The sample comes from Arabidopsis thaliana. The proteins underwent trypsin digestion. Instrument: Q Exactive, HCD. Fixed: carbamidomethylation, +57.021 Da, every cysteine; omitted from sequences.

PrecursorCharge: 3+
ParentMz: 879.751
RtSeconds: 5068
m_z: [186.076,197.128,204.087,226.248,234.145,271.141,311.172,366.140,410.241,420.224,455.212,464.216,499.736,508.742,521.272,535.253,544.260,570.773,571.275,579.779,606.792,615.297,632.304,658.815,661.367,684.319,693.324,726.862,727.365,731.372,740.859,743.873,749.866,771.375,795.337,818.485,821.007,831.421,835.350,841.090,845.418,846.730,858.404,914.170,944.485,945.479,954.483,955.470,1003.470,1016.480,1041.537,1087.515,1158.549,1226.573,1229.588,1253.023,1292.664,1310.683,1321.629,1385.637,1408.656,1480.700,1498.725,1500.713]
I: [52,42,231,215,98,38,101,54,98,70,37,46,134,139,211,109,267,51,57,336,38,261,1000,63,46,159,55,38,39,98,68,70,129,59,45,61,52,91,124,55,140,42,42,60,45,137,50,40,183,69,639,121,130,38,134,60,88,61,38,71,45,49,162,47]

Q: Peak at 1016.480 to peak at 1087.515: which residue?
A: Gap of 71.035 observed, consistent with residue mass 71.037 for alanine (A).

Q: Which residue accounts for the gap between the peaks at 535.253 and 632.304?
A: The spacing comes out at 97.051. That corresponds to proline (P), residue mass 97.053.

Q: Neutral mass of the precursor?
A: Mass (neutral) 2636.231 Da, computed as (m/z − 1.00728) × 3.

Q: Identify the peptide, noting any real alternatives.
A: {"SSNRPSAASSAAAASS[Phospho]LPVNVPDWSK": 0.95, "SSNRPSAASSAAAAS[Phospho]SLPVNVPDWSK": 0.05}

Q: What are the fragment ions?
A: 234.145: y2 | 420.224: y3 | 535.253: y4 | 632.304: y5 | 731.372: y6 | 845.418: y7 | 944.485: y8 | 1041.537: y9 | 521.272: y9²⁺ | 1321.629: y11 | 1408.656: y12 | 771.375: b8 | 858.404: b9 | 1016.480: b11 | 508.742: b11²⁺ | 1087.515: b12 | 544.260: b12²⁺ | 1158.549: b13 | 579.779: b13²⁺ | 1229.588: b14 | 615.297: b14²⁺ | 658.815: b15²⁺ | 1003.470: b21²⁺ | 1310.683: y12-H3PO4 | 464.216: b10-H2O²⁺ | 499.736: b11-H2O²⁺ | 570.773: b13-H2O²⁺ | 1385.637: b16-H3PO4 | 693.324: b16-H3PO4²⁺ | 1498.725: b17-H3PO4 | 749.866: b17-H3PO4²⁺ | 954.483: b21-H3PO4²⁺ | 197.128: int. PV | 311.172: int. PVN | 410.241: int. PVNV | 571.275: b13-H2O²⁺+i